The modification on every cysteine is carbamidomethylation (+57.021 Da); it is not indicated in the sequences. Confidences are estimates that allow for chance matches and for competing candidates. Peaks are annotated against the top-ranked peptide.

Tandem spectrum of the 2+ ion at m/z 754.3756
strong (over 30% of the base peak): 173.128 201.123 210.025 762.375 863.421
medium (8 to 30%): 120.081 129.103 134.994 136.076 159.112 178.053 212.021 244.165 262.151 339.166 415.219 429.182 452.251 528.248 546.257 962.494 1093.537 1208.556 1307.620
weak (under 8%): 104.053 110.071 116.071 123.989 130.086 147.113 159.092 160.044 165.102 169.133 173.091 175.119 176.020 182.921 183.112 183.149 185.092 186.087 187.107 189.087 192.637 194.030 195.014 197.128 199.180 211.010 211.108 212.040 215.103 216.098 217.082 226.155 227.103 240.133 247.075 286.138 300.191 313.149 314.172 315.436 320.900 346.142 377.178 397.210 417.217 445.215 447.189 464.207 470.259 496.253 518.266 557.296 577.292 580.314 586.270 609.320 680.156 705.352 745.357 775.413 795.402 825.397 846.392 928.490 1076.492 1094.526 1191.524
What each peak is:
  175.12 y1 +R
  262.15 y2 +S
  377.18 y3 +D
  464.21 y4 +S
  577.29 y5 +L
  705.35 y6 +Q
  762.38 y7 +G
  863.42 y8 +T
  962.49 y9 +V
  1093.54 y10 +M
  1208.56 y11 +D
  1307.62 y12 +V
  201.12 b2 +TV
  300.19 b3 +V
  415.22 b4 +D
  546.26 b5 +M
  447.19 y4-NH3
  846.39 y8-NH3
  1076.49 y10-NH3
  1191.52 y11-NH3
  183.11 b2-H2O
  397.21 b4-H2O
  528.25 b5-H2O
  173.13 a2
  518.27 a5
  186.09 internal GQ
  187.11 internal VD-CO
  215.10 internal VD
  247.08 internal DM
  314.17 internal VVD
  346.14 internal VDM
  104.05 immonium M
Candidates, best first:
#1 TVVDMVTGQLSDSR 0.99
Modified residues: none
Elemental formula: C61H106N18O24S
Calculated mass: 1506.7348 Da
Cleavages seen: 12 of 13
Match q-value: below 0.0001

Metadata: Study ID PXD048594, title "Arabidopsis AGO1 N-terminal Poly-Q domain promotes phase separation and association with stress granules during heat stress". The biological source of the sample is Arabidopsis thaliana. Experimental condition: material: seedlings, GFP immunoprecipitate. Protein cleavage by trypsin. Spectrometer: Q Exactive Plus.